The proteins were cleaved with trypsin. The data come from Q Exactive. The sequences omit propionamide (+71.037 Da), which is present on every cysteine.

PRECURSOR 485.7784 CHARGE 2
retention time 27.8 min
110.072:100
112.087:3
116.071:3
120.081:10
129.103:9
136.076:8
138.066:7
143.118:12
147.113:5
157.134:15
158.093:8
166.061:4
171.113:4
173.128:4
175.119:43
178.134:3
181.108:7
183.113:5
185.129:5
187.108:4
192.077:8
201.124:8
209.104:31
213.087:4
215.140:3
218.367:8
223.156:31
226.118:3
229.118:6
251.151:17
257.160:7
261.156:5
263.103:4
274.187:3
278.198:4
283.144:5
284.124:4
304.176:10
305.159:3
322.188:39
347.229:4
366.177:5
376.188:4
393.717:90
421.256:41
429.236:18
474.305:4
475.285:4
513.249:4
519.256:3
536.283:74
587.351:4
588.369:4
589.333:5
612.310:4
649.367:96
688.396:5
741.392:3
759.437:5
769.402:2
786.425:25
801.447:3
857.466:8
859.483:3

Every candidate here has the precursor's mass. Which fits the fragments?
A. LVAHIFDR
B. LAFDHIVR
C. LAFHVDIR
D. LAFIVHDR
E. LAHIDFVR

Which one? E, LAHIDFVR.

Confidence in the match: 0.99
Assigned peaks: 175.119: y1; 274.187: y2; 421.256: y3; 536.283: y4; 649.367: y5; 786.425: y6; 393.717: y6 2+; 857.466: y7; 429.236: y7 2+; 185.129: b2; 322.188: b3; 158.093: y1-NH3; 257.160: y2-NH3; 519.256: y4-NH3; 769.402: y6-NH3; 304.176: b3-H2O; 157.134: a2; 181.108: AH-CO internal; 201.124: ID-CO internal; 209.104: AH internal; 223.156: HI-CO internal; 229.118: ID internal; 251.151: HI internal; 263.103: DF internal; 366.177: HID internal; 376.188: IDF internal; 513.249: HIDF internal; 110.072: immonium H; 112.087: immonium R-NH3; 120.081: immonium F